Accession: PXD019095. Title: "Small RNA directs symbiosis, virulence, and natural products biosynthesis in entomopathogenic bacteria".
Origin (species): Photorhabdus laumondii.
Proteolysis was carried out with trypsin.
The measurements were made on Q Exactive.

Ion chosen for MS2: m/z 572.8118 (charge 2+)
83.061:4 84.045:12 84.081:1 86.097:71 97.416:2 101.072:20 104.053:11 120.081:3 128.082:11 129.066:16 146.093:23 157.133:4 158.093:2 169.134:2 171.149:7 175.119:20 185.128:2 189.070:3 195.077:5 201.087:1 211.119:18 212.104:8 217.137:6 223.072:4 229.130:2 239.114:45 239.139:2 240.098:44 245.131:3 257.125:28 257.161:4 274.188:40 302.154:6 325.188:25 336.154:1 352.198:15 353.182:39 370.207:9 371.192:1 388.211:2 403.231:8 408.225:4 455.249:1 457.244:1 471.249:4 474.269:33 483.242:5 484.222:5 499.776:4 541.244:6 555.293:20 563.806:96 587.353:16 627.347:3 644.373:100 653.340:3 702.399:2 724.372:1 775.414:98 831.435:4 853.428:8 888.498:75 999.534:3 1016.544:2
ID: QQIMGLAEVR - 99%
Modifications: none; Cleavages seen: 8 of 9; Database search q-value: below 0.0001; Organism: Photorhabdus laumondii
Fragment assignments: immonium E-H2O (84.05), immonium L/I (86.10), a1 (101.07), immonium M (104.05), internal LA-CO (157.13), y1-NH3 (158.09), y1 (175.12), internal LA (185.13), internal MG (189.07), internal AE (201.09), internal IM-CO (217.14), a2 (229.13), b2-H2O (239.11), b2-NH3 (240.10), internal IM (245.13), b2 (257.13), y2-NH3 (257.16), y2 (274.19), internal IMG (302.15), b3-H2O (352.20), b3-NH3 (353.18), b3 (370.21), internal GLAE (371.19), y7++ (388.21), y3 (403.23), y4-NH3 (457.24), y4 (474.27), b4-H2O (483.24), b4-NH3 (484.22), y9-H2O++ (499.78), b5-NH3 (541.24), precursor-H2O++ (563.81), y5 (587.35), y6-NH3 (627.35), y6 (644.37), b6-H2O (653.34), y7 (775.41), b8-H2O (853.43), y8 (888.50), y9-NH3 (999.53)